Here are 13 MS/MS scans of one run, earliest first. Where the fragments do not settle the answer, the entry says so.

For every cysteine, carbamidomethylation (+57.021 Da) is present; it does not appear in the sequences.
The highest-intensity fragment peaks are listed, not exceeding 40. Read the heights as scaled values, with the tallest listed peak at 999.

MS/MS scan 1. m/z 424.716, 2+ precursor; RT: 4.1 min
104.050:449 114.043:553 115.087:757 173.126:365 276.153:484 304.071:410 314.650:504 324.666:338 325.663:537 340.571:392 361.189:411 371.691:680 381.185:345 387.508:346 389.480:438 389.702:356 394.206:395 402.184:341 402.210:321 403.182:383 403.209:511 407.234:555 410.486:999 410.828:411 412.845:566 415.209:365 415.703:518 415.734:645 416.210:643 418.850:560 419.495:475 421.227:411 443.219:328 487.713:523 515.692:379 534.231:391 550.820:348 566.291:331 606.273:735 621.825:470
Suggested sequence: no confident match

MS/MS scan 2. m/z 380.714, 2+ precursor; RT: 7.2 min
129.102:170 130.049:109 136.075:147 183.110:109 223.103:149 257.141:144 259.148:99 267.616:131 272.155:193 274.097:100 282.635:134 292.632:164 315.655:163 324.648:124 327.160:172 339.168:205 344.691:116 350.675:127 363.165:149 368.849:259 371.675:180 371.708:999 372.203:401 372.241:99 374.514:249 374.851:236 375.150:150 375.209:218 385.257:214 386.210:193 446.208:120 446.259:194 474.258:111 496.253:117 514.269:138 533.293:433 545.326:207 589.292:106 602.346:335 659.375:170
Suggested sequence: TGGVEAVK [confident]
Matched peaks: {"y1-H2O": 129.102, "prec-H2O++": 371.708, "prec-NH3++": 372.203, "y4": 446.259, "y5": 545.326, "y6": 602.346, "y7": 659.375}

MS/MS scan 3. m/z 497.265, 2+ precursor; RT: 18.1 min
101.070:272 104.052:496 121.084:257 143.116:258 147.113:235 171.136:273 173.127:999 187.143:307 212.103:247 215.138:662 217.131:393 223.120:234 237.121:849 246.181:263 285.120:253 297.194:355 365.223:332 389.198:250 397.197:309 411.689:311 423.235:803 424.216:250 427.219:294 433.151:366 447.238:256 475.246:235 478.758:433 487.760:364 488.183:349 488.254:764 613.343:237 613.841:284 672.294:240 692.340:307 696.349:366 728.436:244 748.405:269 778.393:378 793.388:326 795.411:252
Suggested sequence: TPVVYCVR [probable]
Matched peaks: {"prec-H2O++": 488.254, "y5": 696.349, "y6-NH3": 778.393, "y6": 795.411}

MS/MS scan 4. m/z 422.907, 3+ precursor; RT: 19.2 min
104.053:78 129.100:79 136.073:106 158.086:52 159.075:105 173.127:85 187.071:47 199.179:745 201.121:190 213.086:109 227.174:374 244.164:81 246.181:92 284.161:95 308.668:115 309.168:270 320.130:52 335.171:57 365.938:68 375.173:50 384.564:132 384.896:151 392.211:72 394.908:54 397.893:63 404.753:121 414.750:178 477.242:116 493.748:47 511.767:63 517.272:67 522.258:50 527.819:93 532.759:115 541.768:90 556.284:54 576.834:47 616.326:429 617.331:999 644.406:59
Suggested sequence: DPLNPIKQDVK [possible]
Matched peaks: {"b2": 213.086, "y2": 246.181, "y10+++": 384.564, "y10+++ isotope": 384.896, "y9++": 527.819}

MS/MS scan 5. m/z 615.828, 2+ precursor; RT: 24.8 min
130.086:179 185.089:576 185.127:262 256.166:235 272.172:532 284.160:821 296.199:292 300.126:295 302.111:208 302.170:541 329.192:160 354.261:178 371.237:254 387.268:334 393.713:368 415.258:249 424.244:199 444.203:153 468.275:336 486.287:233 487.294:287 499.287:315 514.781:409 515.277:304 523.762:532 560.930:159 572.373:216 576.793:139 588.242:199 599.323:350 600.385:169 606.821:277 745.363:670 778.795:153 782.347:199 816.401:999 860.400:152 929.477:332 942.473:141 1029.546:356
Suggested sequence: TTVLAMDQVPR [confident]
Matched peaks: {"b2-H2O": 185.089, "int(LA)": 185.127, "y2": 272.172, "b3-H2O": 284.160, "b3": 302.170, "y3": 371.237, "b4": 415.258, "b5-H2O": 468.275, "b5": 486.287, "y9++": 514.781, "b6-H2O": 599.323, "prec-H2O++": 606.821, "y6": 745.363, "y7": 816.401, "y8": 929.477, "b9-NH3": 942.473}

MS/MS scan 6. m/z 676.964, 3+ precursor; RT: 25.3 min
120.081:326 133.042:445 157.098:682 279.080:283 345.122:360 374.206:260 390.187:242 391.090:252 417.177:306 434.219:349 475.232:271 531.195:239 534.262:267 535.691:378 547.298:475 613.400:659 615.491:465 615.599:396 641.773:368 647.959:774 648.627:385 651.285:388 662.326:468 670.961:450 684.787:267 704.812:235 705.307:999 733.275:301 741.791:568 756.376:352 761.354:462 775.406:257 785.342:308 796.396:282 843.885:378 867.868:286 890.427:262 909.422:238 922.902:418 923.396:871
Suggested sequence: SPCYIDKDCDLDIVCR [confident]
Matched peaks: {"immonium C(cam)": 133.042, "a2": 157.098, "b3": 345.122, "int(DCD)": 391.090, "y3": 434.219, "y4": 547.298, "y14+++": 615.599, "y5": 662.326, "prec-H2O+++": 670.961, "y11++": 704.812, "b12-NH3++": 733.275, "b12++": 741.791, "y12++": 761.354, "y6": 775.406, "y7": 890.427, "y14++": 922.902, "y14++ isotope": 923.396}

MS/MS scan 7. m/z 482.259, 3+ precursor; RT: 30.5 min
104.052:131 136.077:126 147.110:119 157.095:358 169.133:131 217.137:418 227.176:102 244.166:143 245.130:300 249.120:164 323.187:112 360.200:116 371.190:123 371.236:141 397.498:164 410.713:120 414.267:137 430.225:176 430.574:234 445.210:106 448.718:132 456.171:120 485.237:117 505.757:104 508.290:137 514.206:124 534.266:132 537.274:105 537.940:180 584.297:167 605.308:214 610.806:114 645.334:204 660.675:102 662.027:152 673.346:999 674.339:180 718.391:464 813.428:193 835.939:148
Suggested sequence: VGFTNISHMLTPK [probable]
Matched peaks: {"immonium M": 104.052, "y1": 147.110, "b2": 157.095, "y2": 244.166, "y11+++": 430.225, "b9-H2O++": 485.237, "y12++": 673.346, "y7": 813.428}

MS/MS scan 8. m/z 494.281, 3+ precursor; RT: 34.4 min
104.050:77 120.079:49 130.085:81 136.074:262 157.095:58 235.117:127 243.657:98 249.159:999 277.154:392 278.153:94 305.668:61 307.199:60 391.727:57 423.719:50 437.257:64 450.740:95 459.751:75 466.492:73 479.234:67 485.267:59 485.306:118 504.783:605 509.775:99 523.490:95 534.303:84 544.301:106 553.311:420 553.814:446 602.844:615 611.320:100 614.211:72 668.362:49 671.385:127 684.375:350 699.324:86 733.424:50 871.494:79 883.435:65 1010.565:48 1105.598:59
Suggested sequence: LYVPHSLWPQIK [confident]
Matched peaks: {"y1-NH3": 130.085, "immonium Y": 136.074, "int(PH)": 235.117, "a2": 249.159, "b2": 277.154, "b5++": 305.668, "y4": 485.306, "y8++": 504.783, "y9-H2O++": 544.301, "y9++": 553.311, "y9++ isotope": 553.814, "y10++": 602.844, "b10++": 611.320, "y5": 671.385, "y11++": 684.375, "y7": 871.494, "y9": 1105.598}

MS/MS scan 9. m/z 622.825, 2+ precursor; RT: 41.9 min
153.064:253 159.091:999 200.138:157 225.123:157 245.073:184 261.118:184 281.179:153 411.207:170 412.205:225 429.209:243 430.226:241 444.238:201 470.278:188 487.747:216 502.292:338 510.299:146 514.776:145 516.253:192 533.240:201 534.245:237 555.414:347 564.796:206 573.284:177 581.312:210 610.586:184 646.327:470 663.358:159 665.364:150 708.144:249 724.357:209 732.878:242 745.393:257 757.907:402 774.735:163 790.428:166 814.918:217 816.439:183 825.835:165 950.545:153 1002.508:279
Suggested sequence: none found

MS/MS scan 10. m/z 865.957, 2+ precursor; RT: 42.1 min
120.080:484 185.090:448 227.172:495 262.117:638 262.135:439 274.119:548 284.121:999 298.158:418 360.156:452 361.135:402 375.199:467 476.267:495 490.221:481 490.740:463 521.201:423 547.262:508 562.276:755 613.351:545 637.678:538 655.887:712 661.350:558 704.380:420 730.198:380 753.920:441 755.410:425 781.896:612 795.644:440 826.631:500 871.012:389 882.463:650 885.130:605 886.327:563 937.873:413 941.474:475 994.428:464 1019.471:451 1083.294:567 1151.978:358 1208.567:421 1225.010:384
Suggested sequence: FNLDALVTHTLPFDK [probable]
Matched peaks: {"immonium F": 120.080, "b2": 262.117, "y2": 262.135, "b3": 375.199, "b4": 490.221, "b7-H2O": 755.410, "y8-NH3": 941.474}

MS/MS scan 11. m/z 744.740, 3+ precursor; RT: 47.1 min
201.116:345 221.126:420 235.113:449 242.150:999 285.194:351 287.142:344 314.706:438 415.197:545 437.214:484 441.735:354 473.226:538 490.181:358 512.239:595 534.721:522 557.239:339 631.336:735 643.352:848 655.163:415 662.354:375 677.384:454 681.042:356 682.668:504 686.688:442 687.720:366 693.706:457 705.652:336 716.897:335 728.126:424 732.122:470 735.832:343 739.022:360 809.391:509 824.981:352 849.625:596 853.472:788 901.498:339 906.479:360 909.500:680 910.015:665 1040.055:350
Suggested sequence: (+42.01)-MIQLTATPVSALVDEPVHIR [possible]
Matched peaks: {"b2": 287.142, "b3": 415.197, "y17++": 909.500}

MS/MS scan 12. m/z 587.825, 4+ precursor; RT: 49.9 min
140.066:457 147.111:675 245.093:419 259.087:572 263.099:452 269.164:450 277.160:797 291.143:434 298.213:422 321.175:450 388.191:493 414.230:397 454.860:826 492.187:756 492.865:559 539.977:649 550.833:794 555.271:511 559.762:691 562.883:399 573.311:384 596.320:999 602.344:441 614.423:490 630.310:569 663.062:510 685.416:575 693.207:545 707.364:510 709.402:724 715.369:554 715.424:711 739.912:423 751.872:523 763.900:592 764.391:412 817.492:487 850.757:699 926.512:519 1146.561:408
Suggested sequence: FRLENDLEELALYQIQLLK [probable]
Matched peaks: {"y1": 147.111, "b6++": 388.191, "y5": 614.423, "b10++": 630.310, "b9": 1146.561}

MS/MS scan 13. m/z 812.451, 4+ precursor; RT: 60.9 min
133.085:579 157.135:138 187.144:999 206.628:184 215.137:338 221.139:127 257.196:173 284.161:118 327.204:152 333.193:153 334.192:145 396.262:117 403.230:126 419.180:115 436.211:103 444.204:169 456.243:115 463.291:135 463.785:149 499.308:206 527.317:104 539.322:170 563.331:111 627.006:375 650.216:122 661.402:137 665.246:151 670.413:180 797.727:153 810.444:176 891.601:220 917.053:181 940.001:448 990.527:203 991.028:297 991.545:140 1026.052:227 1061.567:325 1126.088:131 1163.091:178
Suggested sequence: TISALAIAALAEAATPYGIESFDSVLKPLWK [probable]
Matched peaks: {"a2": 187.144, "b2": 215.137, "b3-H2O": 284.161, "int(AIAA)": 327.204, "y2": 333.193, "b6-H2O": 539.322, "y16+++": 627.006, "b7": 670.413, "y16++": 940.001, "y17++": 990.527, "y17++ isotope": 991.028, "y18++": 1026.052, "y19++": 1061.567, "y20++": 1126.088}

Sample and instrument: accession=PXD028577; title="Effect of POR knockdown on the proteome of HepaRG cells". The sample analysed here came from Homo sapiens. Digestion protease: trypsin. Mass spectrometer: 6550 iFunnel Q-TOF LC/MS.